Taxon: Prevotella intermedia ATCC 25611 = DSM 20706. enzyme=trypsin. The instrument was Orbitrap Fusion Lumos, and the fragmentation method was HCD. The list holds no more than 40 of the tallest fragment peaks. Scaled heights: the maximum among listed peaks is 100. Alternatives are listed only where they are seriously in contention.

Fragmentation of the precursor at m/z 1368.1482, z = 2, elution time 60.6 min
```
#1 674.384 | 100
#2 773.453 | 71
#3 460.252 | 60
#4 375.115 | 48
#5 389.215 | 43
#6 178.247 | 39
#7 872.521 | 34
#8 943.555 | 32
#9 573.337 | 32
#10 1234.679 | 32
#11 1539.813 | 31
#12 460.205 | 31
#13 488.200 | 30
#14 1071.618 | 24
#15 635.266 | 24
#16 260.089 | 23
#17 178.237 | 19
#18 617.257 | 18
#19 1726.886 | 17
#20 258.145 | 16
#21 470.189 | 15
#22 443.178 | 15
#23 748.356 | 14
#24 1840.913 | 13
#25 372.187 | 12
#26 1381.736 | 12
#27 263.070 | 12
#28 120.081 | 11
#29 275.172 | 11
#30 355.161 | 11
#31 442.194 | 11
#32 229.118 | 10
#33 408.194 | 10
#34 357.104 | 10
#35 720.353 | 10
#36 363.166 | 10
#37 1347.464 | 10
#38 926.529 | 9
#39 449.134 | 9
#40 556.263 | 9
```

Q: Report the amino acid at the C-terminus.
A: Lysine (K).

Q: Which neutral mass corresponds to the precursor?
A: 2734.282 Da [(m/z − 1.00728) × 2].

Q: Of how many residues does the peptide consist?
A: The peptide is 25 residues long.

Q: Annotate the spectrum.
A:
275.172 y2
389.215 y3
460.252 y4
573.337 y5
674.384 y6
773.453 y7
872.521 y8
943.555 y9
1071.618 y10
1234.679 y11
1539.813 y14
1840.913 y17
260.089 b3
375.115 b4
488.200 b5
635.266 b6
748.356 b7
258.145 y2-NH3
372.187 y3-NH3
926.529 y9-NH3
357.104 b4-H2O
470.189 b5-H2O
617.257 b6-H2O
460.205 a5
720.353 a7
229.118 DI internal
263.070 M[+15.9949]D internal
363.166 YQA internal
408.194 FLM[+15.9949] internal
449.134 M[+15.9949]DGE internal
120.081 Imm-F

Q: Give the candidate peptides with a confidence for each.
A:
#1 SGDDIFLM[+15.9949]DGEGTFYQAVVTLANQK - 0.99

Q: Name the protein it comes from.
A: Ribosomal RNA small subunit methyltransferase E (CUB97_08855, A0A2M8MAV6), residues 34 to 58; it is shared, with other genes numbering 9.

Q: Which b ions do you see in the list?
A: b3, b4, b5, b6 and b7.

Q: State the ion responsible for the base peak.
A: The peak at m/z 674.384 is the ion y6, which here means the last 6 residues (TLANQK), charge 1+.

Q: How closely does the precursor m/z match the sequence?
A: The theoretical m/z is 1368.1471, which gives an error of +0.8 ppm.